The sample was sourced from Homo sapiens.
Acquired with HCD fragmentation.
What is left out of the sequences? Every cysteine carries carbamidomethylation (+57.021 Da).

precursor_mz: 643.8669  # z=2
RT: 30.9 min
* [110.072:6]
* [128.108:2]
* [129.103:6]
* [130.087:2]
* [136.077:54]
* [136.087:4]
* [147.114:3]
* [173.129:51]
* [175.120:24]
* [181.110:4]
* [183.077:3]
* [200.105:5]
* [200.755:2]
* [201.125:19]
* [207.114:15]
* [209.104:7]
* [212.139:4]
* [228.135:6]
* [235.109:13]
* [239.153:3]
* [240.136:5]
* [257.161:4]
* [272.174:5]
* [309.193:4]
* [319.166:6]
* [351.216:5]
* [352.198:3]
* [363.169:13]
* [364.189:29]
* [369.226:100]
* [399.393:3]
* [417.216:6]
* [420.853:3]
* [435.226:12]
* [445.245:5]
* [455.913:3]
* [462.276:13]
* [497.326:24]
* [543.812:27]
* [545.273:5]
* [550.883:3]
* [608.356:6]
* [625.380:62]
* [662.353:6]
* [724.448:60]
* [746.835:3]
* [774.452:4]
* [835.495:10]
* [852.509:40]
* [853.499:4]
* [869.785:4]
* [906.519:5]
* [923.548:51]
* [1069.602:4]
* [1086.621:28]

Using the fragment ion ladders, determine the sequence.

Precursor m/z 643.8669 at 2+ works out to 1285.719 Da neutral mass.

y-ion ladder, read starting at the C-terminus, from H2O plus a proton (19.018):
y1 175.120: +156.102 = R
y2 272.174: +97.054 = P
y3 369.226: +97.052 = P
y4 497.326: +128.100 = K
y5 625.380: +128.054 = Q
y6 724.448: +99.068 = V
y7 852.509: +128.061 = Q
y8 923.548: +71.039 = A
y9 1086.621: +163.073 = Y
Going from the last y ion to the whole peptide (MH+): 200.11 = a mass that would fit L/I + S, or T + V

We read the b series from the N-terminus, starting from a proton (1.007):
b2 201.125: +200.118 = a mass that would fit L/I + S, or T + V
b3 364.189: +163.064 = Y
b4 435.226: +71.037 = A
b6 662.353: +227.127 = a mass that would fit A + R, or L/I + N, or Q + V

Result: (200.118 Da)YAQVQKPPR, incomplete where a mass is shown.

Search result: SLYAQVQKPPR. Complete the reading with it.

SL accounts for the 200.118 gap (calc. 200.116).
Peptide mass: 1285.714 Da (calculated).

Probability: 99%
Peak identities: [(369.23, "y3"), (625.38, "y5"), (724.45, "y6"), (136.08, "imm Y"), (923.55, "y8"), (173.13, "a2"), (852.51, "y7"), (364.19, "b3"), (1086.62, "y9"), (543.81, "y9++"), (175.12, "y1"), (497.33, "y4"), (201.13, "b2"), (207.11, "internal YA-CO"), (462.28, "y8++"), (235.11, "internal YA"), (363.17, "internal YAQ"), (435.23, "b4"), (608.36, "y5-NH3"), (417.22, "b4-H2O"), (662.35, "b6"), (228.14, "internal QV"), (272.17, "y2"), (200.11, "internal AQ"), (545.27, "b5-H2O"), (906.52, "y8-NH3"), (351.22, "y3-H2O"), (257.16, "internal QK"), (352.20, "y3-NH3")]